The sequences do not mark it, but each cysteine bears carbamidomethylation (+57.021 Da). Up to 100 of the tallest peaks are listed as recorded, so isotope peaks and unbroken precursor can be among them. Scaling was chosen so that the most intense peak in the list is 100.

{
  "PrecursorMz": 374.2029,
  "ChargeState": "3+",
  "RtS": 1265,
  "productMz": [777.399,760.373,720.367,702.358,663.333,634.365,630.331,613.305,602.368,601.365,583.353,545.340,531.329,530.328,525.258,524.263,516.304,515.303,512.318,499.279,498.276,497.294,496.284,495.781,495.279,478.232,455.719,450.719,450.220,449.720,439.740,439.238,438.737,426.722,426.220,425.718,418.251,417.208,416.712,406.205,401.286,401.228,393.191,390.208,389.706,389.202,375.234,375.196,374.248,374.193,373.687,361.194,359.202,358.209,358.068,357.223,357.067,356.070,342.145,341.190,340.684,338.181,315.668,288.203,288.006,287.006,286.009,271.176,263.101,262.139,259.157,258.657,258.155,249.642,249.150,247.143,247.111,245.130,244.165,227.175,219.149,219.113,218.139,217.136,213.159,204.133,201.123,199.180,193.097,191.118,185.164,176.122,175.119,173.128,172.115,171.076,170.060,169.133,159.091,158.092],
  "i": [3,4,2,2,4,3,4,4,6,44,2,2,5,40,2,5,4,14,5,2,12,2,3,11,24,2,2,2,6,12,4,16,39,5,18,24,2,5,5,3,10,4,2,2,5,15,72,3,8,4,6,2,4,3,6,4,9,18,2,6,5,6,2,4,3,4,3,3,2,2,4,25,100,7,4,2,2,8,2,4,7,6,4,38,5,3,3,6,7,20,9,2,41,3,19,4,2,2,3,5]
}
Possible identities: {"MLVFDPSRR": "secure"}
Modifications: none; Theoretical neutral mass: 1119.5859 Da; Matched intensity: 49%; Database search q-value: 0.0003; Neutral mass: 1119.587 Da; Stretches of unproven order: S7-R8
Fragment annotation:
258.155  y4(2+)
175.119  y1
438.737  y7(2+)
217.136  a2
258.657  y4(2+) isotope
495.279  y8(2+)
439.238  y7(2+) isotope
389.202  y6(2+)
515.303  y4
498.276  y4-NH3
495.781  y8(2+) isotope
185.164  int(LV-CO)
245.130  b2
249.642  y4-NH3(2+)
219.149  int(VF-CO)
341.190  int(PSR)
158.092  y1-NH3
213.159  int(LV)
389.706  y6(2+) isotope
249.150  y4-H2O(2+)
613.305  y5-NH3
630.331  y5
439.740  y7(2+) 2nd isotope
516.304  y4 isotope
760.373  y6-NH3
259.157  y4(2+) 2nd isotope
401.228  y3-NH3
218.139  a2 isotope
496.284  y8(2+) 2nd isotope
777.399  y6
390.208  y6(2+) 2nd isotope
497.294  y4-H2O
247.143  int(VF)
418.251  y3
315.668  y5(2+)
263.101  int(FD)
499.279  y4-NH3 isotope
176.122  y1 isotope

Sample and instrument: Sampled organism(s): Nicotiana benthamiana. Sample conditions: material: leaf; treatment: vehicle (DMSO). Digestion enzyme: trypsin. The instrument was Q Exactive, and the fragmentation method was HCD.